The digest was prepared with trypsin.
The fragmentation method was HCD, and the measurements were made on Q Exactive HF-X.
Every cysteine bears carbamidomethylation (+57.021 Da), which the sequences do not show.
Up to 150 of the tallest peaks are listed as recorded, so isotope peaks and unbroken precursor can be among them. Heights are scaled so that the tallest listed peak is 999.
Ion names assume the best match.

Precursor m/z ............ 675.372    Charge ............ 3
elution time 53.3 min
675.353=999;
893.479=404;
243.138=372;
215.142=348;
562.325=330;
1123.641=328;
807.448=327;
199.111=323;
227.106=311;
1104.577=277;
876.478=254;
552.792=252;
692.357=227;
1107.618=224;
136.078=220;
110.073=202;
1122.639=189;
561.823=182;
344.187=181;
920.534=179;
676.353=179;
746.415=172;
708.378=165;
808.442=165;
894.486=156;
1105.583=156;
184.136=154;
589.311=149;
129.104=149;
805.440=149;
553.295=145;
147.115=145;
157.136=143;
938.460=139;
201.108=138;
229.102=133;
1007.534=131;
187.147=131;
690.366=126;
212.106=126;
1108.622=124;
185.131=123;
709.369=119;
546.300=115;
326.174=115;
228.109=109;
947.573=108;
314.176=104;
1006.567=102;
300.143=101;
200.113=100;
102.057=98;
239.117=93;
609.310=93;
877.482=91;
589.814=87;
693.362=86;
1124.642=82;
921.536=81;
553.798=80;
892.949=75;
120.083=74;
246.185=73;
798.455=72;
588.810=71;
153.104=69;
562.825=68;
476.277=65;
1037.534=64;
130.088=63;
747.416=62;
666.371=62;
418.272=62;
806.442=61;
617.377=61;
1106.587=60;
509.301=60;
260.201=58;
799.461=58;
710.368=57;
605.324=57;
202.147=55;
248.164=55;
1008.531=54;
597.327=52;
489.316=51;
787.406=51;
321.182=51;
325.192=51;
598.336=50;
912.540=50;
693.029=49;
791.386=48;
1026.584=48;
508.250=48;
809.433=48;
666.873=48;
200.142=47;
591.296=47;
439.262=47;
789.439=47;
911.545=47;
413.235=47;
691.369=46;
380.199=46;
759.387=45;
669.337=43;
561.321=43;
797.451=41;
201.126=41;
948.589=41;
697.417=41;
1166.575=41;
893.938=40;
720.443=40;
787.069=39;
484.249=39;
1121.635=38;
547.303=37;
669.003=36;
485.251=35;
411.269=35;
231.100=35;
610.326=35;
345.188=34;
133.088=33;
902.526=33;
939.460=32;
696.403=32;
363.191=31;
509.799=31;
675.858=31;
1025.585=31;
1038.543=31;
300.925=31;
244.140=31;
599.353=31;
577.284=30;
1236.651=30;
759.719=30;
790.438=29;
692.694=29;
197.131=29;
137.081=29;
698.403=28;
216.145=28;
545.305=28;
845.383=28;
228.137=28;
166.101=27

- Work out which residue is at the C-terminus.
  The residue is lysine (K).

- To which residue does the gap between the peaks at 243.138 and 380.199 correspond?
  Gap: 137.061 | Match: histidine (H) | Residue mass: 137.059

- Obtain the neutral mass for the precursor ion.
  First m/z − 1.00728, then × 3: 2023.094 Da.

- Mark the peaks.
  y1 +K 147.115
y2 +I 260.201
y4 +SE 476.277
y5 +E 605.324
y6 +S 692.357
y7 +L 805.440
y8 +A 876.478
y10 +PM 1104.577
y10(2+) 552.792
b2 +EI 243.138
b3 +H 380.199
b5 +QT 609.310
b6 +V 708.378
b7 +V 807.448
b8 +L 920.534
b9(2+) +P 509.301
y1-H2O 129.104
y1-NH3 130.088
b5-H2O 591.296
b6-H2O 690.366
b7-H2O 789.439
b8-H2O 902.526
b15-H2O(2+) 809.433
a1 102.057
a2 215.142
int PMA 300.143
imm H 110.073
a2+i 216.145
b2+i 244.140
b9(2+)+i 509.799
y10(2+)+i 553.295
y10(2+)+2i 553.798
b6-H2O+i 691.369
y6+i 693.362
b7-H2O+i 790.438
y7+i 806.442
y8+i 877.482
b8+i 921.536
y10+i 1105.583
y10+2i 1106.587

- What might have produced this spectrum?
    EIHQTVVLPMALSESEIK - 99%
Likely also present: ALEVFDVDVTDK [z=2] - b2 185.131, b3 314.176, y3 363.191, y7 791.386, y8 938.460, y9 1037.534, y10 1166.575